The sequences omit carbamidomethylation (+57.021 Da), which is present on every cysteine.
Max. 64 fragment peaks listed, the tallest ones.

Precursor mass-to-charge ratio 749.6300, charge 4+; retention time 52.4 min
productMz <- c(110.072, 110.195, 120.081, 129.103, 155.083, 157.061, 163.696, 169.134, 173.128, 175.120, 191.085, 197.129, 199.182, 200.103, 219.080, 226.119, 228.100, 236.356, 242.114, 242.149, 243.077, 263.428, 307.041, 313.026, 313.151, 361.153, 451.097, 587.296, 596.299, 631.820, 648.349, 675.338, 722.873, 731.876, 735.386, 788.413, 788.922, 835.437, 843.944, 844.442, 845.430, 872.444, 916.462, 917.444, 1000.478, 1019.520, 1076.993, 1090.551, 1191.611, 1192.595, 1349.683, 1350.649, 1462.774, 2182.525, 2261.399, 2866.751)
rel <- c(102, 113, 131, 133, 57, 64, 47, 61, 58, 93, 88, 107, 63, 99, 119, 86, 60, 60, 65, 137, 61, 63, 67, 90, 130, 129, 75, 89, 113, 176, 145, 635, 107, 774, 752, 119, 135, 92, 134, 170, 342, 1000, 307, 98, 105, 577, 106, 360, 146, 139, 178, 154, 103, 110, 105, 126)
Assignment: DKALQSMAAMSSAQIISATAFHSSMALAR (confidence 95%)
Modifications: none
Calculated monoisotopic mass: 2994.4725 Da
Bond coverage: 14 of 28
From protein: Transcriptional enhancer factor TEF-3 (TEAD4, Q15561)
Residues: 124-152
Protein's organism: Homo sapiens
Precursor neutral mass: 2994.491 Da
Peak labels: 110.072 is immonium H, 120.081 is immonium F, 175.120 is y1, 191.085 is int. SM-CO, 200.103 is int. AQ, 219.080 is int. SM, 226.119 is b2-H2O, 242.149 is int. LQ, 361.153 is int. SMAA, 587.296 is y11-H2O^2, 596.299 is y11^2, 631.820 is y12^2, 648.349 is y6, 675.338 is y13^2, 722.873 is y14-H2O^2, 731.876 is y14^2, 735.386 is y7, 788.413 is y15^2, 843.944 is y16-NH3^2, 844.442 is y16-NH3^2 13C, 845.430 is b8, 872.444 is y8, 916.462 is b9, 917.444 is b27^3, 1019.520 is y9, 1090.551 is y10, 1191.611 is y11, 1349.683 is y13, 1462.774 is y14

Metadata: Sampled organism(s): Homo sapiens. The enzyme used for digestion was trypsin. Fragmentation = HCD.